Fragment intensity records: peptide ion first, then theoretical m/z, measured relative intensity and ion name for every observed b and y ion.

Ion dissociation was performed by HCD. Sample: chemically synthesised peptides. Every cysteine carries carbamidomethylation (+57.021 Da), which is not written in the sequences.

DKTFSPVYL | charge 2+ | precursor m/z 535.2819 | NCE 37
295.165 / 100 "y2"
132.102 / 58 "y1"
579.277 / 46 "b5"
775.398 / 22 "b7"
244.129 / 22 "b2"
492.245 / 18 "b4"
345.177 / 15 "b3"
676.330 / 8 "b6"
338.669 / 8 "b6++"
491.286 / 4 "y4"
938.462 / 2 "b8"
290.142 / 2 "b5++"
388.203 / 1 "b7++"

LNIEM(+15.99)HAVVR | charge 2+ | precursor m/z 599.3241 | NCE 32
228.134 / 100 "b2"
857.430 / 51 "y7"
542.782 / 42 "y9++"
485.761 / 41 "y8++"
581.352 / 37 "y5"
175.119 / 28 "y1"
970.514 / 26 "y8"
728.387 / 25 "y6"
444.293 / 25 "y4"
373.256 / 14 "y3"
274.187 / 14 "y2"
341.218 / 12 "b3"
429.219 / 11 "y7++"
364.697 / 6 "y6++"
1084.557 / 6 "y9"
924.461 / 6 "b8"
825.392 / 6 "b7"
470.261 / 4 "b4"
1023.529 / 4 "b9"
754.355 / 3 "b6"
512.268 / 3 "b9++"

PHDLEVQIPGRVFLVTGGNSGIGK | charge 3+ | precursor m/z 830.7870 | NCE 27
235.119 / 100 "b2"
1128.621 / 99 "y22++"
779.939 / 71 "y16++"
204.134 / 55 "y2"
900.510 / 39 "y18++"
632.336 / 38 "y7"
1014.565 / 36 "y20++"
819.400 / 36 "b7"
147.113 / 36 "y1"
1071.108 / 35 "y21++"
592.273 / 34 "b5"
350.146 / 31 "b3"
950.044 / 31 "y19++"
836.481 / 26 "y17++"
790.405 / 24 "y9"
889.474 / 24 "y10"
901.502 / 23 "b16++"
801.444 / 22 "b14++"
932.484 / 21 "b8"
1087.571 / 21 "b21++"
689.358 / 20 "y8"
691.341 / 19 "b6"
850.978 / 18 "b15++"
1015.545 / 15 "b19++"
463.230 / 14 "b4"
346.174 / 7 "b6++"

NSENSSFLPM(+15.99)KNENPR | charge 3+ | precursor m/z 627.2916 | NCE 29
501.245 / 100 "y8++"
775.375 / 95 "y13++"
839.896 / 71 "y14++"
1001.483 / 61 "y8"
718.354 / 58 "y12++"
202.082 / 42 "b2"
674.838 / 39 "y11++"
883.412 / 29 "y15++"
557.787 / 25 "y9++"
631.322 / 24 "y10++"
331.125 / 16 "b3"
629.300 / 15 "y5"
879.384 / 15 "b8"
272.172 / 10 "y2"
757.395 / 9 "y6"
386.215 / 9 "y3"
1114.567 / 7 "y9"
515.257 / 5 "y4"
1261.636 / 4 "y10"
175.119 / 4 "y1"
904.431 / 3 "y7"
452.719 / 3 "y7++"
379.201 / 3 "y6++"
445.168 / 2 "b4"

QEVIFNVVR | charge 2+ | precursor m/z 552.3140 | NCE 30
634.367 / 100 "y5"
747.451 / 62 "y6"
846.520 / 61 "y7"
487.299 / 31 "y4"
258.108 / 17 "b2"
175.119 / 11 "y1"
357.177 / 10 "b3"
274.187 / 7 "y2"
975.562 / 7 "y8"
373.256 / 7 "y3"
617.329 / 4 "b5"
374.229 / 3 "y6++"
317.687 / 1 "y5++"

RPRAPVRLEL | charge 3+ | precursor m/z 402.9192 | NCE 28
525.825 / 100 "y9++"
726.451 / 65 "y6"
132.102 / 63 "y1"
205.635 / 51 "b3++"
241.153 / 26 "b4++"
797.488 / 24 "y7"
363.729 / 23 "y6++"
629.398 / 15 "y5"
254.161 / 11 "b2"
339.214 / 10 "b6++"
477.298 / 9 "y8++"
417.264 / 5 "b7++"
315.203 / 2 "y5++"

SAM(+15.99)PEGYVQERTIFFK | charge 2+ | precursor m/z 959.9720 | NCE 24
807.420 / 100 "y13++"
1613.832 / 51 "y13"
294.181 / 34 "y2"
441.250 / 28 "y3"
880.937 / 27 "y14++"
306.112 / 22 "b3"
1387.737 / 18 "y11"
813.385 / 16 "b14++"
1068.584 / 15 "y8"
886.919 / 15 "b15++"
147.113 / 14 "y1"
1625.763 / 11 "b14"
851.360 / 10 "b8"
1167.652 / 10 "y9"
916.456 / 9 "y15++"
940.525 / 8 "y7"
811.482 / 8 "y6"
159.076 / 6 "b2"
694.372 / 6 "y11++"
1330.715 / 6 "y10"
532.207 / 6 "b5"
1772.831 / 6 "b15"
554.334 / 5 "y4"
739.851 / 4 "b13++"
752.292 / 4 "b7"
979.419 / 4 "b9"
683.309 / 4 "b12++"
655.381 / 4 "y5"

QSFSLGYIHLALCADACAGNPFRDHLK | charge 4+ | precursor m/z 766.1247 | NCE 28
958.449 / 100 "y17++"
833.739 / 85 "y22+++"
866.388 / 58 "y15++"
693.341 / 55 "y12++"
1014.991 / 54 "y18++"
722.683 / 53 "y19+++"
922.930 / 52 "y16++"
1083.520 / 50 "y19++"
900.444 / 48 "y24+++"
949.467 / 42 "y25+++"
871.434 / 40 "y23+++"
147.113 / 33 "y1"
397.256 / 31 "y3"
760.377 / 31 "y20+++"
912.505 / 30 "y7"
216.098 / 30 "b2"
786.373 / 29 "y14++"
750.854 / 25 "y13++"
260.197 / 20 "y2"
978.478 / 14 "y26+++"
363.166 / 13 "b3"
657.822 / 13 "y11++"
972.462 / 12 "b26+++"
456.756 / 11 "y7++"
1026.548 / 10 "y8"
1154.607 / 10 "y10"
1221.594 / 10 "y21++"
542.288 / 10 "y9++"
1146.594 / 9 "b10"
1140.062 / 8 "y20++"
896.451 / 7 "b8"
814.732 / 7 "y21+++"
512.283 / 7 "y4"
517.259 / 6 "b9++"
609.319 / 6 "b11++"
783.367 / 5 "b7"
573.801 / 5 "b10++"
577.807 / 5 "y10++"
1306.647 / 4 "y23++"
513.778 / 3 "y8++"
615.623 / 3 "y16+++"
838.909 / 3 "b15++"
577.928 / 3 "y15+++"

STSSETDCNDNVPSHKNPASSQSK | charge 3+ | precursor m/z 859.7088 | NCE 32
634.323 / 100 "y12++"
1267.639 / 90 "y12"
1043.466 / 68 "y19++"
704.357 / 66 "y7"
189.087 / 55 "b2"
818.400 / 44 "y8"
935.429 / 41 "y17++"
992.943 / 40 "y18++"
1195.020 / 33 "y22++"
1151.504 / 29 "y21++"
536.267 / 23 "y5"
1107.988 / 20 "y20++"
740.879 / 19 "y14++"
946.495 / 18 "y9"
855.414 / 17 "y16++"
449.235 / 17 "y4"
798.392 / 14 "y15++"
234.145 / 12 "y2"
683.857 / 10 "y13++"
1083.554 / 10 "y10"
585.797 / 8 "y11++"
362.203 / 7 "y3"
542.281 / 6 "y10++"
1170.586 / 6 "y11"
492.194 / 6 "b5"
147.113 / 6 "y1"
607.305 / 5 "y6"
363.151 / 5 "b4"
276.119 / 4 "b3"
1480.750 / 4 "y14"
1366.707 / 4 "y13"
352.682 / 3 "y7++"

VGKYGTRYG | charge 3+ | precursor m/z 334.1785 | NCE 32
716.336 / 100 "y6"
553.273 / 53 "y5"
496.251 / 7 "y4"
395.204 / 4 "y3"
239.103 / 3 "y2"
422.719 / 2 "y7++"
451.230 / 1 "y8++"
157.097 / 1 "b2"

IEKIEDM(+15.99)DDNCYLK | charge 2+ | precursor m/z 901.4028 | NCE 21
728.383 / 100 "b6"
780.339 / 100 "y12++"
1074.423 / 90 "y8"
1318.493 / 43 "y10"
484.313 / 39 "b4"
1431.577 / 34 "y11"
697.334 / 25 "y5"
1189.450 / 24 "y9"
371.229 / 22 "b3"
844.861 / 21 "y13++"
613.356 / 21 "b5"
1105.472 / 18 "b9"
147.113 / 16 "y1"
990.445 / 14 "b8"
812.361 / 13 "y6"
260.197 / 11 "y2"
1655.693 / 10 "b13"
1542.609 / 10 "b12"
828.350 / 9 "b13++"
243.134 / 9 "b2"
423.260 / 9 "y3"
927.388 / 8 "y7"
771.808 / 6 "b12++"
1219.515 / 6 "b10"
1379.545 / 5 "b11"
875.418 / 5 "b7"
583.291 / 5 "y4"

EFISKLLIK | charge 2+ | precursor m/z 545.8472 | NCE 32
701.492 / 100 "y6"
814.576 / 59 "y7"
147.113 / 49 "y1"
277.118 / 46 "b2"
407.792 / 23 "y7++"
481.326 / 21 "y8++"
260.197 / 19 "y2"
486.365 / 19 "y4"
614.460 / 18 "y5"
373.281 / 13 "y3"
831.497 / 10 "b7"
351.250 / 8 "y6++"
718.413 / 7 "b6"
390.202 / 4 "b3"
944.582 / 4 "b8"
961.644 / 4 "y8"
605.329 / 2 "b5"
477.234 / 1 "b4"